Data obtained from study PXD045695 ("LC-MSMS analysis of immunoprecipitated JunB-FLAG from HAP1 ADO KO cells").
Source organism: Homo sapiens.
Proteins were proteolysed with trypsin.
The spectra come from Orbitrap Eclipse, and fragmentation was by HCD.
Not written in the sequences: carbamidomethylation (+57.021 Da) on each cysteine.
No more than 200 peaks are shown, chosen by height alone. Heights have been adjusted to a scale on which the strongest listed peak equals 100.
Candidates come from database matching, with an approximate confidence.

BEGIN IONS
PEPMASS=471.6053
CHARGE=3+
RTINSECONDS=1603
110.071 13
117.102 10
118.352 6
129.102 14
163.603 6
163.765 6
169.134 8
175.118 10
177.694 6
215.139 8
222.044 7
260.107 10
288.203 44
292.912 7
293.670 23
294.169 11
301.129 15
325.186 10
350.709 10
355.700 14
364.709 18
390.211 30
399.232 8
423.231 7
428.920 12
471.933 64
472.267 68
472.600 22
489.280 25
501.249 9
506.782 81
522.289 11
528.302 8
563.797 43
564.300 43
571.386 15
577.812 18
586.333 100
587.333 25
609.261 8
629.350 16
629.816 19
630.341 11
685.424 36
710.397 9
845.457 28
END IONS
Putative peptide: HYSIKVVPVGASR, very high, 99%
Elemental formula: C64H105N19O17
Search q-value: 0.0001
Source protein: Suppressor of SWI4 1 homolog (PPAN, Q9NQ55)
Protein positions: 196-208
Order not fixed by the main ion series: H1-Y2, S3-I4, G10-S12
Peaks accounted for:
m/z 110.071: Imm-H
m/z 175.118: y1
m/z 293.670: y6 2+
m/z 294.169: y6 2+ isotope
m/z 301.129: b2
m/z 325.186: internal PVGA
m/z 355.700: b6-H2O 2+
m/z 364.709: b6 2+
m/z 390.211: y4
m/z 489.280: y5
m/z 501.249: b4
m/z 586.333: y6
m/z 587.333: y6 isotope
m/z 629.350: b5
m/z 710.397: b6-H2O